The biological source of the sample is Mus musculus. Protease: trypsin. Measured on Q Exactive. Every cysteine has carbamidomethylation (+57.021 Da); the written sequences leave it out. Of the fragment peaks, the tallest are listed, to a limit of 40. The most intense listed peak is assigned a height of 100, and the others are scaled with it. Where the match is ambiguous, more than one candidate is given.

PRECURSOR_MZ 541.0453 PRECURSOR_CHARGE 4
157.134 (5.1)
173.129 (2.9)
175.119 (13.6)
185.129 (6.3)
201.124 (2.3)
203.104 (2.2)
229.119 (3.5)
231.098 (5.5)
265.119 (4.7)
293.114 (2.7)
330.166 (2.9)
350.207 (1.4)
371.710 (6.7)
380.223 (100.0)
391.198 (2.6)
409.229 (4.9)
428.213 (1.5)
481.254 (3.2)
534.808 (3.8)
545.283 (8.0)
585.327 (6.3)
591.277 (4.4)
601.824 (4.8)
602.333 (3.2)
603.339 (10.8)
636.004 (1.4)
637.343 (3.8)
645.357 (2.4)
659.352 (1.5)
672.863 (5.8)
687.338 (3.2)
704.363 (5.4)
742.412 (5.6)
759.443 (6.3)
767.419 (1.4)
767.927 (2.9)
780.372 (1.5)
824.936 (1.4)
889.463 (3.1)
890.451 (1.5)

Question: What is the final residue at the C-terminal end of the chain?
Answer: That is arginine (R).

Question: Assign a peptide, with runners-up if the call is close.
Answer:
- IALENYLAALQSDPPRPHR | 0.99

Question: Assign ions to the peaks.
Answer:
157.13  a2
175.12  y1
185.13  b2
371.71  y6-NH3^2
380.22  y6^2
391.20  int(NYL)
409.23  y3
428.21  int(ALEN)
481.25  y8^2
545.28  y9^2
585.33  int(PPRPH)
601.82  y10^2
637.34  y11^2
645.36  y5-NH3
672.86  y12^2
687.34  b6-NH3
704.36  b6
742.41  y6-NH3
759.44  y6

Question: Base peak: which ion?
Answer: m/z 380.223 is assigned as y6^2, that is, the last 6 residues (PPRPHR), charge 2+.